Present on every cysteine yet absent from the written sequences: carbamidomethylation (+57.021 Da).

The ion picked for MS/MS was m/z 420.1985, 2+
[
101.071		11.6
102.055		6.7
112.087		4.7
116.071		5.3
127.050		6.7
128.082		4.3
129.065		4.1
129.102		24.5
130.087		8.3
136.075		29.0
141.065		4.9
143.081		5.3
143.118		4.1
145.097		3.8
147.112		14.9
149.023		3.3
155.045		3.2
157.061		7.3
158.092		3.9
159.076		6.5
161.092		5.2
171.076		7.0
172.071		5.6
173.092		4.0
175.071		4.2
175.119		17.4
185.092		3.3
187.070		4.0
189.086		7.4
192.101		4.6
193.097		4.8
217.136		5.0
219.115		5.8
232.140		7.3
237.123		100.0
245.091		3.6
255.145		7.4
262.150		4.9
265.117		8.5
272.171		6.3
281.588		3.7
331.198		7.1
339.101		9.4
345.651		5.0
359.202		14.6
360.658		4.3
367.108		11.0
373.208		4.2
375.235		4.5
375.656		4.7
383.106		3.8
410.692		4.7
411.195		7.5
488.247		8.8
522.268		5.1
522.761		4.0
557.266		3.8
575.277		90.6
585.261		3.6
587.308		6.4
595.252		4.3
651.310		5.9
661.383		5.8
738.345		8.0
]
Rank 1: TYSESPR (99%)
Chemical formula: C35H54N10O14; Precursor error: +0.4 ppm; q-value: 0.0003; Precursor neutral mass: 838.382 Da
Identified fragments: [(102.055, "Imm-E"), (112.087, "Imm-R-NH3"), (136.075, "Imm-Y"), (158.092, "y1-NH3"), (175.119, "y1"), (185.092, "internal-SP"), (237.123, "a2"), (255.145, "y2-NH3"), (265.117, "b2"), (272.171, "y2"), (359.202, "y3"), (411.195, "parent-H2O^2+"), (488.247, "y4"), (557.266, "y5-H2O"), (575.277, "y5"), (738.345, "y6")]

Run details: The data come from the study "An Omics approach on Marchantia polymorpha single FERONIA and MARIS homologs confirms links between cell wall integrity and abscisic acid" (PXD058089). Derived from Marchantia polymorpha. Sample conditions: run type: fraction series; material: thallus with rhizoids; pooled conditions: Tak-1, Tak-2, Mpfer-1, Mpmri-1; extract: strong cation exchange fractionation; fraction: SCX fraction 5. Cleaved with trypsin. MS/MS on Q Exactive Plus, fragmentation by HCD.